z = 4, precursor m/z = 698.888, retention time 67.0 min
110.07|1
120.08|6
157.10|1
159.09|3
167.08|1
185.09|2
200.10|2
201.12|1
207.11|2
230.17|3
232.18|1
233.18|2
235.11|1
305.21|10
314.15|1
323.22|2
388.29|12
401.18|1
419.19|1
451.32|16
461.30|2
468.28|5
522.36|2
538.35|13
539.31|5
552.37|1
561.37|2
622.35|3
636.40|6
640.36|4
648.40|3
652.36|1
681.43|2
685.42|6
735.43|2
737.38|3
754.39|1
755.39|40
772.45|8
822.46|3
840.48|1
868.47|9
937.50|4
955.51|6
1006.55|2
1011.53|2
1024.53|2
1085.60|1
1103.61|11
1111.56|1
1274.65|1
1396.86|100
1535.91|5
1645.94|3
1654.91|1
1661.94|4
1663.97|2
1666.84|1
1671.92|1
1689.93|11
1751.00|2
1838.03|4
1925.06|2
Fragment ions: {"y(1)": 451.32, "y(2)": 538.35, "y(3)": 685.42, "y(4)": 772.45, "y(6)": 1006.55, "y(7)": 1103.61, "y(8)": 1535.91, "y(9)": 1663.97, "y(10)": 1751.00, "y(11)": 1838.03, "y(12)": 1925.06, "b(1)": 468.28, "b(2)": 539.31, "b(3)": 640.36, "b(4)": 755.39, "b(5)": 868.47, "b(6)": 955.51, "b(10)": 1689.93, "y(7)-H2O": 1085.60, "b(3)-H2O": 622.35, "b(4)-H2O": 737.38, "b(7)-H2O": 1024.53, "b(8)-H2O": 1111.56, "b(10)-H2O": 1671.92, "a(5)": 840.48, "a(10)": 1661.94, "internal PS-CO": 157.10, "internal PS-H2O": 167.08, "internal PS": 185.09, "internal IS": 201.12, "internal SF-CO": 207.11, "internal SF": 235.11, "internal PSFS": 419.19, "internal QK(+304.21)": 561.37, "internal SQK(+304.21)": 648.40, "internal SSQK(+304.21)": 735.43, "immonium F": 120.08, "tag ion": 305.21}
Ranked matches:
* (+304.21)-YATDISSSQK(+304.21)PSFSFSK(+304.21) - 99%
Modifications: a TMTpro tag on the N-terminus, a TMTpro tag on K10 and a TMTpro tag on K17
Intensity explained: 56%
Bonds covered: 15 of 16
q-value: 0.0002
From protein: Adenomatous polyposis coli protein (Apc, P70478)

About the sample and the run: Derived from Rattus norvegicus. Conditions of this sample: material: hippocampus; time: aged (70 weeks old at start); tmt mix: ethanol gavage and water gavage rats; fraction: 16. The digestion used trypsin. Which instrument? Q Exactive HF.